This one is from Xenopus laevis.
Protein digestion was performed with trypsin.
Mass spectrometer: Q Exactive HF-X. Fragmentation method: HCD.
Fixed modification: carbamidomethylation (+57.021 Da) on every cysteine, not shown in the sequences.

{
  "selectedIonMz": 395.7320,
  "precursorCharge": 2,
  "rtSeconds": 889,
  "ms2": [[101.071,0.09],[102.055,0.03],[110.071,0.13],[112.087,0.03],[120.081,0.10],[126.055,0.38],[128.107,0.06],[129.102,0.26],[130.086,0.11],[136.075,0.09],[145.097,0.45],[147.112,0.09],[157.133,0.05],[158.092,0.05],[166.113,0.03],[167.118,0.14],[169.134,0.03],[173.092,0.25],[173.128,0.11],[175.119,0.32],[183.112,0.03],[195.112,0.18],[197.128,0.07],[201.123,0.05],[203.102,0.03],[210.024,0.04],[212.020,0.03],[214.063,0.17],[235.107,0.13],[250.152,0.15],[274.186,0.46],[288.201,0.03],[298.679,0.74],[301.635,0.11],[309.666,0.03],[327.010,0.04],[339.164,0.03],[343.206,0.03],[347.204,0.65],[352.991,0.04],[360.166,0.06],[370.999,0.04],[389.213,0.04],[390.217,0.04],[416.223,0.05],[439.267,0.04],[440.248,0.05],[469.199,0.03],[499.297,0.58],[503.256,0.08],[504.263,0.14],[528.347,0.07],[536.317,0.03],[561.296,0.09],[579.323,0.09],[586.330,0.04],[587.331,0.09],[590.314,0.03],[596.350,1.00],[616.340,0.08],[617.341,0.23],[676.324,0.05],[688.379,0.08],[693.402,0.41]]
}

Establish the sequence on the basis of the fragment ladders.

Precursor at m/z 395.7320 and 2+, hence neutral mass 789.449 Da.

Beginning at water plus a proton (19.018), read the y ions from the C-terminus:
y1 175.119: +156.101 = R
y? 499.297: +324.178 = residues not identified by this step
y? 596.350: +97.053 = P
y? 693.402: +97.052 = P
Step from the last y ion to MH+: 97.05 = P

b ladder, read from the N-terminal end, beginning with a proton (1.007):
b2 195.112: +194.105 = maybe P + P
b4 389.213: +194.101 = maybe P + P
b6 616.340: +227.127 = a gap that could be A + R, or L/I + N, or Q + V
From: last b ion; to: whole peptide (MH+ - H2O); difference: 156.11 = R

From b 389.213, y 499.297 and the neutral mass: 97.05 = P

Together the steps give PPPP<gap 227.127>R, with each open stretch written as its mass.

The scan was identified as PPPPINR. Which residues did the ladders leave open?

IN weighs 227.127, for the gap of 227.127.
The peptide's calculated mass is 789.450 Da.

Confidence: 0.95
Peak labels:
* 175.119 = y1
* 499.297 = y4
* 250.152 = y4++
* 596.350 = y5
* 298.679 = y5++
* 693.402 = y6
* 347.204 = y6++
* 195.112 = b2
* 389.213 = b4
* 616.340 = b6
* 158.092 = y1-NH3
* 579.323 = y5-NH3
* 167.118 = a2
* 112.087 = imm R-NH3